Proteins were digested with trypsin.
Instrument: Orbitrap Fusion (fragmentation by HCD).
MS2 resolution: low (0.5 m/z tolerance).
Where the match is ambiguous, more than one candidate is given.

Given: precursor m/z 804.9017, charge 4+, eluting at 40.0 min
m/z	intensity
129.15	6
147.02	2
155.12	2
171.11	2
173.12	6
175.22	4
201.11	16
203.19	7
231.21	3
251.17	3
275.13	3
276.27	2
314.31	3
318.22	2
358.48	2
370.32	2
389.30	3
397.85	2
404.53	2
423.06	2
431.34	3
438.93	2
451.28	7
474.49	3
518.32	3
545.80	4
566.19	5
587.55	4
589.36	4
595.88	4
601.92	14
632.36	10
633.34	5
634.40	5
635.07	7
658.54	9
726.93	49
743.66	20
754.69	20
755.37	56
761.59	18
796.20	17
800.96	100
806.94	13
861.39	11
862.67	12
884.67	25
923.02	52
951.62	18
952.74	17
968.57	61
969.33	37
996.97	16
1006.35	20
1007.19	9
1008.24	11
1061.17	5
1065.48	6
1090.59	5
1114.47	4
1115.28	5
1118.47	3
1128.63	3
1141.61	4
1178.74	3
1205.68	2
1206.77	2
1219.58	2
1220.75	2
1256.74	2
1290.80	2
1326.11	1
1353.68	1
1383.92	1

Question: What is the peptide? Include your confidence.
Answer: AEIHDLQEEHIKERQELEQTQNELTR
Confidence: high
Competing matches: n/a

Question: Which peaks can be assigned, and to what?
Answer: y1 (175.22), y3 (389.30), y4 (518.32), y5 (632.36), y7 (861.39), y7^2+ (431.34), y9 (1118.47), y15^2+ (951.62), y16^2+ (1008.24), y19^2+ (1205.68), y21^3+ (884.67), y22^3+ (923.02), y23^3+ (968.57), y24^3+ (1006.35), b2 (201.11), b3 (314.31), b4 (451.28), b5 (566.19), b9 (1065.48), b10^2+ (601.92), b11^2+ (658.54), b18^3+ (743.66), b19^2+ (1178.74), b21^3+ (862.67), a2 (173.12), y5 13C (633.34)

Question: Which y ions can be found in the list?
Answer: y1, y3, y4, y5, y7, y9, y15, y16, y19, y21, y22, y23 and y24.